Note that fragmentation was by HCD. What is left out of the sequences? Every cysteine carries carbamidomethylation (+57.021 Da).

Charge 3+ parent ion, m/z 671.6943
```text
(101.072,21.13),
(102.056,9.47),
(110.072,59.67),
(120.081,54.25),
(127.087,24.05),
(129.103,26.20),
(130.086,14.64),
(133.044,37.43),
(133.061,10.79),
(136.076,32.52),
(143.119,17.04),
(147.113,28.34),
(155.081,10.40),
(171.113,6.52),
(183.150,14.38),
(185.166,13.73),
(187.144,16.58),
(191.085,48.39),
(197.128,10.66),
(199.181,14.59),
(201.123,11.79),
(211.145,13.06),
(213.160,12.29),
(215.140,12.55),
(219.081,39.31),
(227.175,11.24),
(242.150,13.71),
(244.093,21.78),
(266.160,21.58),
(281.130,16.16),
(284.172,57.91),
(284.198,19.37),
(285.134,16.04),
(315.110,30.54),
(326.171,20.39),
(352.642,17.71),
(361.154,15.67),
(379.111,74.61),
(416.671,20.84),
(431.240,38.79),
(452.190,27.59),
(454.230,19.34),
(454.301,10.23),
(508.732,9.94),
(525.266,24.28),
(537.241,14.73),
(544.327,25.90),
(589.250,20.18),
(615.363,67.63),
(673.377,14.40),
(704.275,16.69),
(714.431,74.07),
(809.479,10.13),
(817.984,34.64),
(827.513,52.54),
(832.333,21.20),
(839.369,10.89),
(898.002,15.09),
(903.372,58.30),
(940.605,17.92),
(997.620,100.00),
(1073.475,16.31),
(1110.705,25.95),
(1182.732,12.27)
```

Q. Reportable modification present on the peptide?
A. Yes, the peptide bears oxidation on M1.

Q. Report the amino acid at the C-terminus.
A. It is lysine (K).

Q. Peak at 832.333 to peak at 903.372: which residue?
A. With a residue mass of 71.037, alanine (A) matches the gap of 71.039.

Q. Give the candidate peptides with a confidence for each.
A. M[+15.9949]ACPLDQAIGLLVAIFHK
Match confidence: secure
Other candidates: -

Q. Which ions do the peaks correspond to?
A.
m/z 101.072: immonium Q
m/z 110.072: immonium H
m/z 120.081: immonium F
m/z 129.103: y1-H2O+
m/z 130.086: y1-NH3+
m/z 133.044: immonium C(cam)
m/z 143.119: internal-IG-CO
m/z 147.113: y1+
m/z 155.081: b2-CH4SO+
m/z 171.113: internal-IG
m/z 183.150: internal-PL-CO
m/z 185.166: internal-LV-CO
m/z 191.085: a2+
m/z 199.181: internal-LL-CO
m/z 211.145: internal-PL
m/z 213.160: internal-LV
m/z 219.081: b2+
m/z 227.175: internal-LL
m/z 242.150: internal-AIG
m/z 244.093: internal-DQ
m/z 266.160: y2-H2O+
m/z 284.172: y2+
m/z 284.198: internal-IGL
m/z 285.134: internal-FH
m/z 326.171: internal-PLD
m/z 379.111: b3+
m/z 431.240: y3+
m/z 454.230: internal-PLDQ
m/z 525.266: internal-PLDQA
m/z 544.327: y4+
m/z 589.250: b5+
m/z 615.363: y5+
m/z 704.275: b6+
m/z 714.431: y6+
m/z 809.479: y15-NH3++
m/z 817.984: y15++
m/z 827.513: y7+
m/z 832.333: b7+
m/z 839.369: b8-CH4SO+
m/z 898.002: y16++
m/z 903.372: b8+
m/z 940.605: y8+
m/z 997.620: y9+
m/z 1073.475: b10+
m/z 1110.705: y10+

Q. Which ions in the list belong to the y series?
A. y1, y2, y3, y4, y5, y6, y7, y8, y9, y10, y15 and y16.

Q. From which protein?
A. Protein S100-A6 (S100A6, P06703), residues 1 to 18.

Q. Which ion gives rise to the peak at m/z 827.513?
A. You are looking at y7+ at m/z 827.513, which corresponds to the last 7 residues (LVAIFHK), charge 1+.

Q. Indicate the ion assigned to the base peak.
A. At m/z 997.620 the ion is y9+, which denotes the last 9 residues (GLLVAIFHK), charge 1+.